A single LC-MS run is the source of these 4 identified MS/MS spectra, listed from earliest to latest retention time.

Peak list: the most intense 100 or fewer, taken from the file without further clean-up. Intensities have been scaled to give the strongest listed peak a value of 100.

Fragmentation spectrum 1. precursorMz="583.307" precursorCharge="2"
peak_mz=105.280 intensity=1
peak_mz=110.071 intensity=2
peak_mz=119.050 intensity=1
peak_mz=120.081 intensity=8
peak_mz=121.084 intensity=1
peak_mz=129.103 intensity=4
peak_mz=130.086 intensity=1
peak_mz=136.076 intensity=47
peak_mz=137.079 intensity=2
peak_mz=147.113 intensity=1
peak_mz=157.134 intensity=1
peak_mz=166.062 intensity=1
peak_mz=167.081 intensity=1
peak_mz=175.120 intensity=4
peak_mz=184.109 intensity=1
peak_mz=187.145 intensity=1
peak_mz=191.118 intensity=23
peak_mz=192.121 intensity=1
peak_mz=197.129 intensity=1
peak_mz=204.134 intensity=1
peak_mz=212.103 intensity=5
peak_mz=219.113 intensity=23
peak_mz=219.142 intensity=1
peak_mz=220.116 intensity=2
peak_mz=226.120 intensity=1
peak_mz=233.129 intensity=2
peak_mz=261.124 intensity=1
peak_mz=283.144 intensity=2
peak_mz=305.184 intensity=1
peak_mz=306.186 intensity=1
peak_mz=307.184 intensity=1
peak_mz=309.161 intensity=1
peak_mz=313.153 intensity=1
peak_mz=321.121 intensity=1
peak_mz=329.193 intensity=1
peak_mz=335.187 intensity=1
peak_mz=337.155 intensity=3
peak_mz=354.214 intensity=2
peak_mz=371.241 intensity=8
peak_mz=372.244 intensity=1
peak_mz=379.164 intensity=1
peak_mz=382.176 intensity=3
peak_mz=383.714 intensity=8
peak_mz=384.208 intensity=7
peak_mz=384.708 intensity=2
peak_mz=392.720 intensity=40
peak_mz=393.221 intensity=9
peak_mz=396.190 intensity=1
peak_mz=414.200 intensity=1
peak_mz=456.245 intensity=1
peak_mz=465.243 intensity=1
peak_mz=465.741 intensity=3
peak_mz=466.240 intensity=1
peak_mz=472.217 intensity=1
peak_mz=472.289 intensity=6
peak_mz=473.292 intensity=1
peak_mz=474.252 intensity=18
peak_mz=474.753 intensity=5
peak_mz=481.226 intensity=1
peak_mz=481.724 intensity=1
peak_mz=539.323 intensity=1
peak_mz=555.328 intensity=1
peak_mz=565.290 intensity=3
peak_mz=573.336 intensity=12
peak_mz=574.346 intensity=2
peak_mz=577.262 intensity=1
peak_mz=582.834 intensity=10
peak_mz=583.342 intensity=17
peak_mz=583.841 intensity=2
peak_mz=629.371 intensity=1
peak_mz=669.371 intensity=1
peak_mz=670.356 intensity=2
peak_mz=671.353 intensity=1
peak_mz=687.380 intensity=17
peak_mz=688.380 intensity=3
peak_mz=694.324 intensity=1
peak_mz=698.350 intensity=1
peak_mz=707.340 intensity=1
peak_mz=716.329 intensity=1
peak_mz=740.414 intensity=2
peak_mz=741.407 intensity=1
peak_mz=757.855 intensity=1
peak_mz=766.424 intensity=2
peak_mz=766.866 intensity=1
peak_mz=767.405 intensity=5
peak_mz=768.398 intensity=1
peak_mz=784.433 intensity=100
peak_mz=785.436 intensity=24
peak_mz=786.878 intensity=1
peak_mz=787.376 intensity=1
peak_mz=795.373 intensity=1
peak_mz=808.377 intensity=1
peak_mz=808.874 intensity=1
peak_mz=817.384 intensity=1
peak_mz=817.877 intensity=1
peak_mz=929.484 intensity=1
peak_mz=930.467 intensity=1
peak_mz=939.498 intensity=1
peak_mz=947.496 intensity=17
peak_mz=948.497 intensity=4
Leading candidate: AFYPNTTPVR
Confidence: 99%
Not ruled out: none
Modified residues: none
Matched peaks:
120.081 imm. F
121.084 imm. F 13C
136.076 imm. Y
137.079 imm. Y 13C
175.120 y1
184.109 PN-CO internal
191.118 a2
192.121 a2 13C
197.129 PV internal
212.103 PN internal
219.113 b2
220.116 b2 13C
233.129 YP-CO internal
261.124 YP internal
313.153 PNT internal
335.187 y6-H2O 2+
354.214 y3-NH3
371.241 y3
372.244 y3 13C
382.176 b3
383.714 y7-H2O 2+
384.208 y7-NH3 2+
384.708 y7-NH3 2+ 13C
392.720 y7 2+
393.221 y7 2+ 13C
414.200 PNTT internal
465.243 y8-H2O 2+
465.741 y8-NH3 2+
466.240 y8-NH3 2+ 13C
472.289 y4
473.292 y4 13C
474.252 y8 2+
474.753 y8 2+ 13C
555.328 y5-H2O
573.336 y5
669.371 y6-H2O
670.356 y6-NH3
671.353 y6-NH3 13C
687.380 y6
688.380 y6 13C
694.324 b6
766.424 y7-H2O
767.405 y7-NH3
784.433 y7
785.436 y7 13C
795.373 b7
929.484 y8-H2O
930.467 y8-NH3
947.496 y8
948.497 y8 13C

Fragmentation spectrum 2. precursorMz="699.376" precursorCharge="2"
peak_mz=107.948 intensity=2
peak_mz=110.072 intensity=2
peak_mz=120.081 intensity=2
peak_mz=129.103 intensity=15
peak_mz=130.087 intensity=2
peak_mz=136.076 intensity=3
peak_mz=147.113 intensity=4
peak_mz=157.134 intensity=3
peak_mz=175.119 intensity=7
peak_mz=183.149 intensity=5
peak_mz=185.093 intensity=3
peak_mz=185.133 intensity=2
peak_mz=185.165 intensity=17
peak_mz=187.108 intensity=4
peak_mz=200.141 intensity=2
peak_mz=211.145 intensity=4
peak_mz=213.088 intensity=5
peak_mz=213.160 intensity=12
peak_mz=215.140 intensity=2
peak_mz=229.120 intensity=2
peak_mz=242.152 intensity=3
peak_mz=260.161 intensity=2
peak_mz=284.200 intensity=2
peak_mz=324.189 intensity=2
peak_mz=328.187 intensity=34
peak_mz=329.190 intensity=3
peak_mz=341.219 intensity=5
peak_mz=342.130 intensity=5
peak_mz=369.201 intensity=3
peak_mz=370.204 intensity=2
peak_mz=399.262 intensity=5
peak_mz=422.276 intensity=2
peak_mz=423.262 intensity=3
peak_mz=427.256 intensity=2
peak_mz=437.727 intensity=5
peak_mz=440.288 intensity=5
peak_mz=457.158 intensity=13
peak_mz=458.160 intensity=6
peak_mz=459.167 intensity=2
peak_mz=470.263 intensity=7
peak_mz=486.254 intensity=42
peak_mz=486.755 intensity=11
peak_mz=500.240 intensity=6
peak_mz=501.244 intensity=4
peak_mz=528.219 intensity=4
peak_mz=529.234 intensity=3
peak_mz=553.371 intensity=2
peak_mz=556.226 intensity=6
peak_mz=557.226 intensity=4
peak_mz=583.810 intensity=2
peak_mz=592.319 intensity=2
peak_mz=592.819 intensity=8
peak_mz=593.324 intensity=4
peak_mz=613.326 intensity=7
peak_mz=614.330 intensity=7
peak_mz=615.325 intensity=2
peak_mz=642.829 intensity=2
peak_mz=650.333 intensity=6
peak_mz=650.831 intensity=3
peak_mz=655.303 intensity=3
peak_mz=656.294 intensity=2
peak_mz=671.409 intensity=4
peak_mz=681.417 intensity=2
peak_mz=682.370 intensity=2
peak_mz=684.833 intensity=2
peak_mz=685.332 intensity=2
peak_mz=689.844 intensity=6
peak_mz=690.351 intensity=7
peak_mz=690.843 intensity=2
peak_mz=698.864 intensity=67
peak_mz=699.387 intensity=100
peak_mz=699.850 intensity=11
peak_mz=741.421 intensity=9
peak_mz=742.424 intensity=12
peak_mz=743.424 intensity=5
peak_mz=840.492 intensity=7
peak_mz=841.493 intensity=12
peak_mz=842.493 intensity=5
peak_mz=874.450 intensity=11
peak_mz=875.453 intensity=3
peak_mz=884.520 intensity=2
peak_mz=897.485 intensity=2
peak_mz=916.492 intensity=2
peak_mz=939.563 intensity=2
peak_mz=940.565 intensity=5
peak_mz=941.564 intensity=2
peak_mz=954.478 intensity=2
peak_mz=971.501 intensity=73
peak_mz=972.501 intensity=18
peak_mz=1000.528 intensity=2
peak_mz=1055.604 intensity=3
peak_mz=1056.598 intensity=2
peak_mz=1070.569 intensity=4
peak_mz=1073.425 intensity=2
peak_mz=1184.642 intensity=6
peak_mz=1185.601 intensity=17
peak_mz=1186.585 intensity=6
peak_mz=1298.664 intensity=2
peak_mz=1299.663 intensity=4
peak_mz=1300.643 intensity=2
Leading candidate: VIDVPPQEMITR
Confidence: 99%
Not ruled out: none
Modified residues: none
Matched peaks:
175.119 y1
185.165 a2
213.160 b2
215.140 IT internal
229.120 ID internal
328.187 b3
329.190 b3 13C
399.262 a4
427.256 b4
437.727 y7 2+
486.254 y8 2+
486.755 y8 2+ 13C
874.450 y7
875.453 y7 13C
954.478 y8-NH3
971.501 y8
972.501 y8 13C
1070.569 y9
1185.601 y10

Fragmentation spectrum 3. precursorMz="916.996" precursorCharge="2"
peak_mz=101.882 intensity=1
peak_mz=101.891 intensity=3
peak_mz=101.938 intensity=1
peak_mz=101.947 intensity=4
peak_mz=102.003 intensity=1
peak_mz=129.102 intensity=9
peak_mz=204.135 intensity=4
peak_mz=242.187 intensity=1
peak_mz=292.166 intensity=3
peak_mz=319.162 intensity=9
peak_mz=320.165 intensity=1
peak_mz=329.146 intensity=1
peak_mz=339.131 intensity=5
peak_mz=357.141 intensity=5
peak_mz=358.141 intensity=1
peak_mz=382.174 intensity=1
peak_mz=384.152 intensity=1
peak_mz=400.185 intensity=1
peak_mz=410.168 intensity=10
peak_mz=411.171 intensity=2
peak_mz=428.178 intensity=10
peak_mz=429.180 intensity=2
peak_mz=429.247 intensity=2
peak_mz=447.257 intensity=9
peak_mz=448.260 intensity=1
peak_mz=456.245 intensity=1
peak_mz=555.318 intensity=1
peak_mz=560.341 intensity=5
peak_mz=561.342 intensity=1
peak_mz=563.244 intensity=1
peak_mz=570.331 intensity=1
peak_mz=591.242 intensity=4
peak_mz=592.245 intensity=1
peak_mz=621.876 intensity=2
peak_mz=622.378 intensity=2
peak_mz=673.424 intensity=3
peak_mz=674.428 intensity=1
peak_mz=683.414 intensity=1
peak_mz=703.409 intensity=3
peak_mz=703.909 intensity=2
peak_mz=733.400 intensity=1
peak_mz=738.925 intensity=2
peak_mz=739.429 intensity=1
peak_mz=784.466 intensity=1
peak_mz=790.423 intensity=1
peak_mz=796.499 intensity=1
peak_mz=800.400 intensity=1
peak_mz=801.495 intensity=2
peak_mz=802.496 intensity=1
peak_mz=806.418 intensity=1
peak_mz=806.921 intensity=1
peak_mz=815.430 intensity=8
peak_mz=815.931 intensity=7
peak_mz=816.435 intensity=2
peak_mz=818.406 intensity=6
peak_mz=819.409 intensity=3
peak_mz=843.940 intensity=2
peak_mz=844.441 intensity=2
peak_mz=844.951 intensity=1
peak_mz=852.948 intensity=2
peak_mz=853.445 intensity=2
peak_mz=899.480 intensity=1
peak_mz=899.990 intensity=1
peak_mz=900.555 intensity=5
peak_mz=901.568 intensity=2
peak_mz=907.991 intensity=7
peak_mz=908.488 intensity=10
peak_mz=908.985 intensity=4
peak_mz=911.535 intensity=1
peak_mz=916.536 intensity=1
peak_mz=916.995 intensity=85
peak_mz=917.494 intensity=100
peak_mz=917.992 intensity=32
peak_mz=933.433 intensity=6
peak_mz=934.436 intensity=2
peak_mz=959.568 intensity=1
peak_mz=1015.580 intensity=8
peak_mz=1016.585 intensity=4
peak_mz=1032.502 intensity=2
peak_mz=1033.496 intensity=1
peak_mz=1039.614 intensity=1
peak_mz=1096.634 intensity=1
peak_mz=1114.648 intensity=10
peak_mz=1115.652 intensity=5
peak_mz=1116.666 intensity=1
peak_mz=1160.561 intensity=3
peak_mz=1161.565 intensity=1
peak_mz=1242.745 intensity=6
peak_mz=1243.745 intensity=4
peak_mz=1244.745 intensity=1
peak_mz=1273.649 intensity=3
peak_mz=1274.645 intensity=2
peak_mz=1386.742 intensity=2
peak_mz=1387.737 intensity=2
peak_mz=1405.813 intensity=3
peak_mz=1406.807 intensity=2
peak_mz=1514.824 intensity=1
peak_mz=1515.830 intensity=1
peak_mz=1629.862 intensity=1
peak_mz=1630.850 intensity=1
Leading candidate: [Gln->pyro-Glu]-QSGTAYKVDVQLLKDGK
Confidence: 99%
Not ruled out: none
Modified residues: cyclisation to pyroglutamate on the N-terminus
Matched peaks:
129.102 y1-H2O
204.135 y2
242.187 LK internal
292.166 YK internal
319.162 y3
320.165 y3 13C
329.146 a4
339.131 b4-H2O
357.141 b4
358.141 b4 13C
400.185 a5
410.168 b5-H2O
411.171 b5-H2O 13C
428.178 b5
429.180 b5 13C
429.247 y4-H2O
447.257 y4
448.260 y4 13C
456.245 DVQL internal
560.341 y5
561.342 y5 13C
563.244 a6
591.242 b6
592.245 b6 13C
621.876 y11 2+
622.378 y11 2+ 13C
673.424 y6
674.428 y6 13C
703.409 y12 2+
703.909 y12 2+ 13C
738.925 y13 2+
739.429 y13 2+ 13C
800.400 b8-H2O
806.418 b15-H2O 2+
806.921 b15-H2O 2+ 13C
815.430 b15 2+
815.931 b15 2+ 13C
816.435 b15 2+ 13C2
818.406 b8
819.409 b8 13C
843.940 b16 2+
844.441 b16 2+ 13C
900.555 y8
907.991 precursor-H2O 2+
908.488 precursor-NH3 2+
908.985 precursor-NH3 2+ 13C
916.995 precursor 2+
917.494 precursor 2+ 13C
917.992 precursor 2+ 13C2
933.433 b9
934.436 b9 13C
1015.580 y9
1016.585 y9 13C
1032.502 b10
1033.496 b10 13C
1096.634 y10-H2O
1114.648 y10
1115.652 y10 13C
1160.561 b11
1161.565 b11 13C
1242.745 y11
1243.745 y11 13C
1244.745 y11 13C2
1273.649 b12
1274.645 b12 13C
1405.813 y12
1406.807 y12 13C
1514.824 b14
1515.830 b14 13C
1629.862 b15

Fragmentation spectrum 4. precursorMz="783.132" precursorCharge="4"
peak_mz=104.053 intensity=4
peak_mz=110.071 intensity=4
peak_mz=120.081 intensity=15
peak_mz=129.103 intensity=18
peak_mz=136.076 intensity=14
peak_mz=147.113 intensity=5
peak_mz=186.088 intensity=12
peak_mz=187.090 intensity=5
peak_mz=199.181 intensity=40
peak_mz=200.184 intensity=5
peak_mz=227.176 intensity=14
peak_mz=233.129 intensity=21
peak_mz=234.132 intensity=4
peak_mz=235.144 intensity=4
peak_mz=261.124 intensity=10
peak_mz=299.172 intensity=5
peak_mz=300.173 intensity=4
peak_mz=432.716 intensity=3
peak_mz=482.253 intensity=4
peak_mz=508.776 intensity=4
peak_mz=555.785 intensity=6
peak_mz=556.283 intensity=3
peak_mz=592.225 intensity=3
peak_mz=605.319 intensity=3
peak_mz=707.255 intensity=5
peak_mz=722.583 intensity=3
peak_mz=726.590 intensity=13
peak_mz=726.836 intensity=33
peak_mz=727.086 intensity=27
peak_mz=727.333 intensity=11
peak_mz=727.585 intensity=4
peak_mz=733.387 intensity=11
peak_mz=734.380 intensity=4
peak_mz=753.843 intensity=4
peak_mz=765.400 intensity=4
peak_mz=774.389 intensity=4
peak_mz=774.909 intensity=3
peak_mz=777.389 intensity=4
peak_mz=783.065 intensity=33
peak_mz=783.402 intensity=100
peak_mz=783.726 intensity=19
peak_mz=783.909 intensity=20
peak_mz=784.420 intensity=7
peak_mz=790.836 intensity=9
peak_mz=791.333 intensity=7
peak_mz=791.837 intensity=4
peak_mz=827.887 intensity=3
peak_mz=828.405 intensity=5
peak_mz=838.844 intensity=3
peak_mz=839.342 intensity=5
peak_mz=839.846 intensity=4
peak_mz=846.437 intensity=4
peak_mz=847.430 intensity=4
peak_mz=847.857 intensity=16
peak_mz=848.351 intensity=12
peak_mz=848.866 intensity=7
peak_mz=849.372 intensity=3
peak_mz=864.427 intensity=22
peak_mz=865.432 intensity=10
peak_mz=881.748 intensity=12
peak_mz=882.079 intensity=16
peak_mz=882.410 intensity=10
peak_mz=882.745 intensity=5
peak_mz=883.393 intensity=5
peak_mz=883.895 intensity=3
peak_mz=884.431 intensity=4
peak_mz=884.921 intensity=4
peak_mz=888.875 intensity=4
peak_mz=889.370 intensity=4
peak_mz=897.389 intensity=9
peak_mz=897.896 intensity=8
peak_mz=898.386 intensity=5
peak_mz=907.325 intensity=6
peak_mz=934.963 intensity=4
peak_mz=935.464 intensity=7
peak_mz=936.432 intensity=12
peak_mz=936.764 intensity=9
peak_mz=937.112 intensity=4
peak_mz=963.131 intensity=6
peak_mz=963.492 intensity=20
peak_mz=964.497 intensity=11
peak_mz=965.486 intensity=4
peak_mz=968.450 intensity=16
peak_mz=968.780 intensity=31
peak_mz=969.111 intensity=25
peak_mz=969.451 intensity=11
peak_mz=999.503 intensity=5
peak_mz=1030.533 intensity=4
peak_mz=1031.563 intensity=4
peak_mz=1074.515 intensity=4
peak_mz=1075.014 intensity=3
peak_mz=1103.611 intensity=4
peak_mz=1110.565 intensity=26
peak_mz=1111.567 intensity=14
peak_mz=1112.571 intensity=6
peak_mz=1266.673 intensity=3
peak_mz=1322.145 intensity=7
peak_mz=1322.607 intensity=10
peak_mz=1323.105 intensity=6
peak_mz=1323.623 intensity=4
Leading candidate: IIPYSEDDAEKTLESDNVFVMNEQSKK
Confidence: 99%
Not ruled out: none
Modified residues: none
Matched peaks:
104.053 imm. M
120.081 imm. F
129.103 y1-H2O
136.076 imm. Y
147.113 y1
199.181 a2
200.184 a2 13C
227.176 b2
432.716 y7 2+
482.253 y8 2+
555.785 y9 2+
556.283 y9 2+ 13C
592.225 PYSED internal
605.319 y10 2+
707.255 PYSEDD internal
726.590 y25 4+
726.836 y25 4+ 13C
727.086 y25 4+ 13C2
727.333 y25 4+ 13C3
733.387 y6
827.887 y14 2+
864.427 y7
865.432 y7 13C
881.748 y23 3+
882.079 y23 3+ 13C
882.410 y23 3+ 13C2
882.745 y23 3+ 13C3
884.431 y15 2+
934.963 y16 2+
935.464 y16 2+ 13C
963.492 y8
964.497 y8 13C
968.450 y25 3+
968.780 y25 3+ 13C
969.111 y25 3+ 13C2
969.451 y25 3+ 13C3
1110.565 y9
1111.567 y9 13C
1112.571 y9 13C2

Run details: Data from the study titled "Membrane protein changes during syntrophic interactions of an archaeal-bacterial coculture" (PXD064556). Species listed for the study: Nitratidesulfovibrio vulgaris str. Hildenborough and Methanococcus maripaludis S2. Experimental condition: treatment: monoculture; material: whole cells; medium: CCMA medium, anaerobic, 37 °C; time: stationary phase. Proteins were digested with trypsin. Peptides were fragmented with HCD and the spectra were recorded on Orbitrap Exploris 480.